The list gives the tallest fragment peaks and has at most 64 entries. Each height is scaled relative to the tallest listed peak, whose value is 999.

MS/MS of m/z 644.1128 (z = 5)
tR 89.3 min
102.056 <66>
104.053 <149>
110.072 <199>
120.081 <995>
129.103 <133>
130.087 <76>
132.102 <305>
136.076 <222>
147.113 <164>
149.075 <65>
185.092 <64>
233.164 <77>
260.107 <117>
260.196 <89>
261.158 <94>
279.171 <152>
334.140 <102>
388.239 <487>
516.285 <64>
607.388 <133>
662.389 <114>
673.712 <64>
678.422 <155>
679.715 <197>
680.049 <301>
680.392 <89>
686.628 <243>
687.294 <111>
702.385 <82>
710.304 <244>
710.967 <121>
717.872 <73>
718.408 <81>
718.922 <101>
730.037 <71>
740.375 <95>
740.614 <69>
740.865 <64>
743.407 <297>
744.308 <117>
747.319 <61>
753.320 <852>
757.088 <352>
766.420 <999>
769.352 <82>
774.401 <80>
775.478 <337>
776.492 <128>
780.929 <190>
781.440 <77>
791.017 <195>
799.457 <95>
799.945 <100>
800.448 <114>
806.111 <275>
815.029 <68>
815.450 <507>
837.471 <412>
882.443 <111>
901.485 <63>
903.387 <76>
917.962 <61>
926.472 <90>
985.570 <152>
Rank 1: (-17.03)-QFRDEELEHHDTGLDHDAELAPAYALLK
Certainty: 0.90
Modified residues: cyclisation to pyroglutamate on the N-terminus
Theoretical neutral mass: 3215.5160 Da
Matched intensity: 40%
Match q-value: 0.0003
Protein's organism: Mus musculus
Measured neutral mass: 3215.528 Da
Stretches of unproven order: Q1-D11, T12-D15, H16-D17, A18-E19, Y24-L26
Fragment ions:
120.081: imm. F
753.320: b(19)³⁺
388.239: y(7)²⁺
775.478: y(7)
710.304: b(11)²⁺
686.628: b(17)³⁺
136.076: imm. Y
110.072: imm. H
791.017: b(20)³⁺
147.113: y(1)
678.422: y(6)
607.388: y(5)
129.103: y(1)-H2O
260.196: y(2)
130.087: y(1)-NH3
903.387: b(15)²⁺
102.056: imm. E
516.285: internal-PAYAL

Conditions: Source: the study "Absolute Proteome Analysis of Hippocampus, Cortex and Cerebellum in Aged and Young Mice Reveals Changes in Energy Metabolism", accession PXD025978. The sample was taken from Mus musculus. Sample details: strain: C57BL/10J; extract: SDS lysate, MED FASP LysC and trypsin digest. Proteolytic enzyme: trypsin. Acquired on Q Exactive HF with HCD.